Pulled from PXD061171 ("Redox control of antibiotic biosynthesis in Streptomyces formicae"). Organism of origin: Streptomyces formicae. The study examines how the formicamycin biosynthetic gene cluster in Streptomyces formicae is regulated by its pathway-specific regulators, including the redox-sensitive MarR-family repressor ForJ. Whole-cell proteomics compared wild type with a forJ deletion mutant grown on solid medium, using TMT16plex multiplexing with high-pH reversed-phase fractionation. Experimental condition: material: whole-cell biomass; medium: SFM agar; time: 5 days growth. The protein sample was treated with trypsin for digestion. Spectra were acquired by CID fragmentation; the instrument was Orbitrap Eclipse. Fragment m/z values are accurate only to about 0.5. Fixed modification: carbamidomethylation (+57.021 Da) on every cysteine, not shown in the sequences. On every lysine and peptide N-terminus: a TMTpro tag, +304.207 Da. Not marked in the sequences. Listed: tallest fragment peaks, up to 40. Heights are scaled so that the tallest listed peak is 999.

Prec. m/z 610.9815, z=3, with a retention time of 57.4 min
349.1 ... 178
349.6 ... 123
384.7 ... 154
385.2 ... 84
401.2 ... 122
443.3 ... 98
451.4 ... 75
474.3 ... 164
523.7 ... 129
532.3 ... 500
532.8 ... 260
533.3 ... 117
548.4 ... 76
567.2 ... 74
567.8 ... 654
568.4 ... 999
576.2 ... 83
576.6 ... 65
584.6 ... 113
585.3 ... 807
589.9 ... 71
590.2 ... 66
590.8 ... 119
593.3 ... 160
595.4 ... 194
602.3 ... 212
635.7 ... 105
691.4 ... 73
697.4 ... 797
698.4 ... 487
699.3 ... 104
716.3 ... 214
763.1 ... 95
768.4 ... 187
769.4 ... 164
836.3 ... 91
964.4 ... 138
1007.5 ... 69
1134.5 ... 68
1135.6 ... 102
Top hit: AWETGDVAPQAPER
Assignment confidence: 90%
Alternative assignments: none close
Modifications: only the fixed ones; Elemental formula: C74[13C]7H124N20[15N]2O26; Theoretical neutral mass: 1829.9233 Da; Precursor mass error: -0.3 ppm; Backbone bonds with an ion: 6 of 13; Protein match: Glutamate synthase [NADPH] small chain (KY5_2000c, A0A291Q648); Neutral mass: 1829.923 Da; Order not fixed by the main ion series: A1-W2, T4-D6, P9-A11, P12-R14
Labelled peaks:
349.1 ... 178 y6++
349.6 ... 123 unknown
384.7 ... 154 y7++
385.2 ... 84 unknown
401.2 ... 122 y3
443.3 ... 98 unknown
451.4 ... 75 unknown
474.3 ... 164 unknown
523.7 ... 129 unknown
532.3 ... 500 b7++
532.8 ... 260 unknown
533.3 ... 117 unknown
548.4 ... 76 unknown
567.2 ... 74 unknown
567.8 ... 654 b8++
568.4 ... 999 unknown
576.2 ... 83 unknown
576.6 ... 65 unknown
584.6 ... 113 unknown
585.3 ... 807 unknown
589.9 ... 71 unknown
590.2 ... 66 unknown
590.8 ... 119 unknown
593.3 ... 160 unknown
595.4 ... 194 unknown
602.3 ... 212 unknown
635.7 ... 105 y12++
691.4 ... 73 b3
697.4 ... 797 y6
698.4 ... 487 unknown
699.3 ... 104 unknown
716.3 ... 214 b11++
763.1 ... 95 unknown
768.4 ... 187 y7
769.4 ... 164 unknown
836.3 ... 91 unknown
964.4 ... 138 b6
1007.5 ... 69 unknown
1134.5 ... 68 b8
1135.6 ... 102 unknown